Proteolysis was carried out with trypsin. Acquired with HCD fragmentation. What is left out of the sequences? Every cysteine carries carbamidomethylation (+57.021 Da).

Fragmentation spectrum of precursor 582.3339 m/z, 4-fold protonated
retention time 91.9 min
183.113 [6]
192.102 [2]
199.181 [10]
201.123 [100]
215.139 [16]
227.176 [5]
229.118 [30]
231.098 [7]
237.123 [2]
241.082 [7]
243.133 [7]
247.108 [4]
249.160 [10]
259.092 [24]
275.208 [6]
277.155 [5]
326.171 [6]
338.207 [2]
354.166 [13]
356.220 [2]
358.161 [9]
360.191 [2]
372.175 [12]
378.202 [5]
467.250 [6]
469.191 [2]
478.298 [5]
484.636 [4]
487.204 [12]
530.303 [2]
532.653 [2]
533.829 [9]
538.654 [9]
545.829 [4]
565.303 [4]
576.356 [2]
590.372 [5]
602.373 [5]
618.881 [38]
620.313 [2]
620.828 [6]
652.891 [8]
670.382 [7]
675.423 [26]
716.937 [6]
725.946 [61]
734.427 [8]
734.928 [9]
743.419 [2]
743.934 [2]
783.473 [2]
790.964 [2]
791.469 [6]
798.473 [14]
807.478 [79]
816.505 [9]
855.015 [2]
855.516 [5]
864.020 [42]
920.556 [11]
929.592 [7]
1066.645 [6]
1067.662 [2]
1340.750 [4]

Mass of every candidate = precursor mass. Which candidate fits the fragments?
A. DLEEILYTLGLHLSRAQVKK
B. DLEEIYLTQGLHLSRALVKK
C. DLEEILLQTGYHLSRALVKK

Final answer: A, DLEEILYTLGLHLSRAQVKK. Matched b and y fragment ions: 17 for A, 9 for B and 9 for C.

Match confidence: confident, 99%
What each peak is: y2 275.21 | y7 816.51 | y8 929.59 | y9 1066.65 | y9++ 533.83 | y9+++ 356.22 | y10++ 590.37 | y11++ 618.88 | y12++ 675.42 | y13++ 725.95 | y14++ 807.48 | y14+++ 538.65 | y15++ 864.02 | y16++ 920.56 | b2 229.12 | b3 358.16 | b4 487.20 | y13-H2O++ 716.94 | y14-H2O++ 798.47 | y15-H2O++ 855.02 | b4-H2O 469.19 | a2 201.12 | internal-IL-CO 199.18 | internal-TL 215.14 | internal-IL 227.18 | internal-EE-CO 231.10 | internal-EE-H2O 241.08 | internal-LE 243.13 | internal-LY-CO 249.16 | internal-EE 259.09 | internal-LY 277.16 | internal-LEE-H2O 354.17 | internal-LYT-H2O 360.19 | internal-LEE 372.18 | internal-LYT 378.20